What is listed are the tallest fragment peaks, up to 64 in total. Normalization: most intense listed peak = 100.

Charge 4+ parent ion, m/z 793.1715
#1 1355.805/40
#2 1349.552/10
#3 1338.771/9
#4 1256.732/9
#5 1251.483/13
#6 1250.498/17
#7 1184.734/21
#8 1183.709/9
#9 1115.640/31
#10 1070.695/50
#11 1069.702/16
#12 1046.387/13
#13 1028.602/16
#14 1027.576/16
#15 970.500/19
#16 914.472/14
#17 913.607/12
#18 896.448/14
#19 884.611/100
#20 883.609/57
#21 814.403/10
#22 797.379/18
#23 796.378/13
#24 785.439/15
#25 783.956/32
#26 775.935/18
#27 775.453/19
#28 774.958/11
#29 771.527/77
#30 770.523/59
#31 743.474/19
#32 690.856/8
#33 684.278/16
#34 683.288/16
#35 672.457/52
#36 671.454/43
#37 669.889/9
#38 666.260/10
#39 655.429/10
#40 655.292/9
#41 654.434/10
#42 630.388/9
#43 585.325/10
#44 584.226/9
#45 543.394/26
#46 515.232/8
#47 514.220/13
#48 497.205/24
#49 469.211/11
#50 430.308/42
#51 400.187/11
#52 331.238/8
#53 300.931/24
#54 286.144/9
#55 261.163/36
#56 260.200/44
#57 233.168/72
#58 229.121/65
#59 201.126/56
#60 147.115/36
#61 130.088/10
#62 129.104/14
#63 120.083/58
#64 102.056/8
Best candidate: LFTSESVSEGHPDKIADQISDGILDAILAK
Probability correct: 90%
PTMs: none
Molecular formula: C139H225N35O49
Theoretical neutral mass: 3168.6190 Da
Precursor mass error: +11.9 ppm
Bonds covered: 8 of 29
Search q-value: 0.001
Neutral mass: 3168.657 Da
Labelled peaks: 102.056: imm E; 120.083: imm F; 129.104: y1-H2O; 130.088: y1-NH3; 147.115: y1; 201.126: y2-NH3; 233.168: a2; 261.163: b2; 331.238: y3; 630.388: y6; 669.889: y13-H2O++; 743.474: y7; 814.403: b15++; 970.500: y28+++; 1028.602: y10; 1115.640: y11; 1338.771: y13-H2O
Probably mixed in: VEGNNWLVQLGILK, charge 2, m/z 791.97; its peaks: 229.121: b2; 260.200: y2; 286.144: b3; 400.187: b4; 430.308: y4; 543.394: y5; 671.454: y6; 770.523: y7; 883.609: y8

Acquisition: The sample: material: bacterial cells; medium: meat simulation medium; time: exponential growth phase. The sample was digested using trypsin. The mass spectrometer used was Q Exactive HF-X, with HCD as the fragmentation method.